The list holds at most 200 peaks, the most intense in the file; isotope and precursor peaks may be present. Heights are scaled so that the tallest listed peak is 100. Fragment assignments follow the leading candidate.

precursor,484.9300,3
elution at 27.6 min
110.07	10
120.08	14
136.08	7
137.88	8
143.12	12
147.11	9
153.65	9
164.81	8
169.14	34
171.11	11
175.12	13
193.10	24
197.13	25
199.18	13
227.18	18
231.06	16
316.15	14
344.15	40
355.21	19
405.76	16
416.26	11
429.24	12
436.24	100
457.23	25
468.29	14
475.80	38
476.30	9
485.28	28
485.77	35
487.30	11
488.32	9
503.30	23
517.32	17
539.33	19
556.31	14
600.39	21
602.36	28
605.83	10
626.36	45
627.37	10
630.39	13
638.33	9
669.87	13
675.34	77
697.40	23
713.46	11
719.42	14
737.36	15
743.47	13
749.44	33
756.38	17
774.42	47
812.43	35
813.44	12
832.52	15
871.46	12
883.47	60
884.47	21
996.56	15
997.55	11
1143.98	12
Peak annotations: y1 +K at 147.11 | y3 +HA at 355.21 | y4 +L at 468.29 | y5 +A at 539.33 | y6 +S at 626.36 | y7 +A at 697.40 | y8 +D at 812.43 | y9 +A at 883.47 | y10 +L at 996.56 | b3 +IN[+0.9840]D at 344.15 | b4 +L at 457.23 | b7 +LAD at 756.38 | a3 at 316.15 | immonium H at 110.07 | y6 13C at 627.37 | y8 13C at 813.44 | y9 13C at 884.47
Putative peptide: IN[+0.9840]DLLADASALHAK
Chance of being right: 95%
Chemical formula: C63H105N17O22
Precursor error: +4.2 ppm
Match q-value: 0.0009

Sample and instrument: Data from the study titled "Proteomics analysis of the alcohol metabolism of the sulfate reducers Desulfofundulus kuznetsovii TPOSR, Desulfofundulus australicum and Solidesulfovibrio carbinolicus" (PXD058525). Sample details: material: cells; genotype: wild type; treatment: electron donor: ethanol; dose: 20 mM; medium: sulfate basal medium with cobalt and vitamin B12; time: mid-exponential phase. Proteolysis: trypsin. For these measurements the instrument was Orbitrap Exploris 480 and fragmentation was done by HCD.